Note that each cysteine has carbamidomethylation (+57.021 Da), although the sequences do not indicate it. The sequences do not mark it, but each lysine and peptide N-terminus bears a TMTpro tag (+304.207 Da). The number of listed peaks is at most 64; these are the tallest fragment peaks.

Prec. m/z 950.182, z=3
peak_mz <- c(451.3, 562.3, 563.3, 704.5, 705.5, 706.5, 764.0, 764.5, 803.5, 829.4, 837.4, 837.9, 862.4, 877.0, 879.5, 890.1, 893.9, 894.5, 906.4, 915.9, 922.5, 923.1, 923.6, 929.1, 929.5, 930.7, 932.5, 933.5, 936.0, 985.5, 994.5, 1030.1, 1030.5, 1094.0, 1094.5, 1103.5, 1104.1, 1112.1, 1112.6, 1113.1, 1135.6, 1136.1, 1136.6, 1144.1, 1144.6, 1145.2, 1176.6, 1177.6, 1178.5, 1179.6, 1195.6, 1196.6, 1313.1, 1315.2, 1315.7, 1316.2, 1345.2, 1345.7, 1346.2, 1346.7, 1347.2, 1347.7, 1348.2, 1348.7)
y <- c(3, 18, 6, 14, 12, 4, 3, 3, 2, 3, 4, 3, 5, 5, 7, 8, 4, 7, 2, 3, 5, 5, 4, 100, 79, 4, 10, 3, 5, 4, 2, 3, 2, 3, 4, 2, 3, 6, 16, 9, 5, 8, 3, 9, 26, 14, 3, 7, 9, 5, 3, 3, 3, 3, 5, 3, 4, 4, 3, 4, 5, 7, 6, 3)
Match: AADQRPLNEVQFLTVAEVAAVM(+15.99)R, probability 90%
Chemical formula: C118[13C]7H207N33[15N]2O38S
Intensity explained: 11%
Backbone bonds with an ion: 4 of 22
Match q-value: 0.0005
Protein's organism: Streptomyces formicae
Precursor neutral mass: 2847.524 Da
Peak annotations: 562.3 (b3), 764.0 (b11++), 837.4 (b12++), 862.4 (y8), 1144.6 (y20++)

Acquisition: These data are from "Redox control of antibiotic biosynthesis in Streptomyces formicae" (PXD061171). organism=Streptomyces formicae. Sample details: material: whole-cell biomass; medium: SFM agar; time: 5 days growth. The proteins underwent trypsin digestion. Acquisition details: instrument Orbitrap Eclipse, fragmentation CID. Expect fragment mass errors of up to 0.5 m/z.